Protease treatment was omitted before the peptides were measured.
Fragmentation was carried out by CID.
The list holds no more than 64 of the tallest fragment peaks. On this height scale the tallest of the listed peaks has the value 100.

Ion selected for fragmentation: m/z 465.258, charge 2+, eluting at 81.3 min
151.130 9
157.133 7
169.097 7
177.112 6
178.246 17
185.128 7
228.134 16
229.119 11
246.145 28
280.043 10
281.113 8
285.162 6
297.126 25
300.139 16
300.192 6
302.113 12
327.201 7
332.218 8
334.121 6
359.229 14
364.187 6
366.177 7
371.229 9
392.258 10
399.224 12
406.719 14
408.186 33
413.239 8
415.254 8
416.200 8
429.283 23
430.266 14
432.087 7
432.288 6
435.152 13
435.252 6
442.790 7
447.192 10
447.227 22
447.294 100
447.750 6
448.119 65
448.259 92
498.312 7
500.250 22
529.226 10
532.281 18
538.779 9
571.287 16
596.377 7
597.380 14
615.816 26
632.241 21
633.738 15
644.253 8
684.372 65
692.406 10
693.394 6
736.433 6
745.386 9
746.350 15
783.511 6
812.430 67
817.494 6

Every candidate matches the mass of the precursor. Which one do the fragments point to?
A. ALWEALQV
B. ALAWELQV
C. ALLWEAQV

ALWEALQV (A). Matching b and y ions: 9 for A, 7 for B and 5 for C.

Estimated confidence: 98%
Ion assignments: 157.133 [a2] | 185.128 [b2] | 228.134 [y2-18] | 229.119 [y2-17] | 246.145 [y2] | 359.229 [y3] | 413.239 [y4-17] | 430.266 [y4] | 500.250 [b4] | 571.287 [b5] | 684.372 [b6] | 745.386 [y6] | 812.430 [b7]